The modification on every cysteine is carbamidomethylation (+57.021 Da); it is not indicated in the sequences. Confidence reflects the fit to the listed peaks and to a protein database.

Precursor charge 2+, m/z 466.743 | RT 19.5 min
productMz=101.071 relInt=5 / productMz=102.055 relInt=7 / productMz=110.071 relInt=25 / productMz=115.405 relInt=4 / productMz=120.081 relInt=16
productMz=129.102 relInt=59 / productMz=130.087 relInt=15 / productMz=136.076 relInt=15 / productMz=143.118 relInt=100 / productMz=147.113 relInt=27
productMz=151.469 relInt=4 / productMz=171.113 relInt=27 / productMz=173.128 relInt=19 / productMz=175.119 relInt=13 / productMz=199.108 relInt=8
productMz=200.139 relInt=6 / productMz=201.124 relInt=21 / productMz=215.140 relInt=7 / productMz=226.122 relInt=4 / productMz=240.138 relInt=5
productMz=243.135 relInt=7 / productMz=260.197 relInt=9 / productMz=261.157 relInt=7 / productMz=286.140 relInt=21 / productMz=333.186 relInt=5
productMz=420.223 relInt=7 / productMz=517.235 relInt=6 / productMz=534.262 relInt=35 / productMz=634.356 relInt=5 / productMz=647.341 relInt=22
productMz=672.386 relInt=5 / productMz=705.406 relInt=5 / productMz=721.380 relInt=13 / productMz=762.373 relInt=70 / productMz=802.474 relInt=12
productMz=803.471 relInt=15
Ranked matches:
* GIDINSGTR - secure
Mods: none | Monoisotopic mass: 931.4723 Da | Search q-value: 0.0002 | Precursor neutral mass: 931.471 Da
Fragment matches:
| m/z | ion |
|---|---|
| 175.119 | y1 |
| 333.186 | y3 |
| 420.223 | y4 |
| 534.262 | y5 |
| 647.341 | y6 |
| 762.373 | y7 |
| 171.113 | b2 |
| 286.140 | b3 |
| 517.235 | y5-NH3 |
| 143.118 | a2 |

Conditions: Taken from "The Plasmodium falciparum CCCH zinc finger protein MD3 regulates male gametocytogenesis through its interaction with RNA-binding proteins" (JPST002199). Enzyme: trypsin. The peptide ions were fragmented by HCD.